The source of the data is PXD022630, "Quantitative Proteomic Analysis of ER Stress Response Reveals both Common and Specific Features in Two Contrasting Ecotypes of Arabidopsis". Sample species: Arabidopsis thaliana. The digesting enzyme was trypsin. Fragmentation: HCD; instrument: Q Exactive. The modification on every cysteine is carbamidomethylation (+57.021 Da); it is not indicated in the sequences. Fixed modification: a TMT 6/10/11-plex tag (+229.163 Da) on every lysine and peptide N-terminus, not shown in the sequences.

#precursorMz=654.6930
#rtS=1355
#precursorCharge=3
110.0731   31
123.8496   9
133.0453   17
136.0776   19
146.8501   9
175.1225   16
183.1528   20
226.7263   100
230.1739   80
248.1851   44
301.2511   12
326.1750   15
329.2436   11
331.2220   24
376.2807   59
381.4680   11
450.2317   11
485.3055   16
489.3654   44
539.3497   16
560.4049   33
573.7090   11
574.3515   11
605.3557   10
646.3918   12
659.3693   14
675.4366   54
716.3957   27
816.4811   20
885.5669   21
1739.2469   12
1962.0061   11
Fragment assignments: 376.28 y1, 489.37 y2, 560.40 y3, 675.44 y4, 885.57 y6, 331.22 b1, 485.31 b3, 659.37 b5, 716.40 b6, 326.18 internal PID, 133.05 imm(C(cam)), 230.17 whole tag
First choice: TPGSSGNSCPIDALK, secure, 99%
Elemental formula: C77[13C]8H142N20[15N]2O28S; Calculated monoisotopic mass: 1961.0294 Da; Mass error: +14.2 ppm; Matched intensity: 51%; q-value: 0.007; From protein: pEARLI1-like lipid transfer protein 1 (AZI1, Q9SU35); Residues: 70-84; Protein's organism: Arabidopsis thaliana; Order not fixed by the main ion series: P2-G3, N7-C9, P10-I11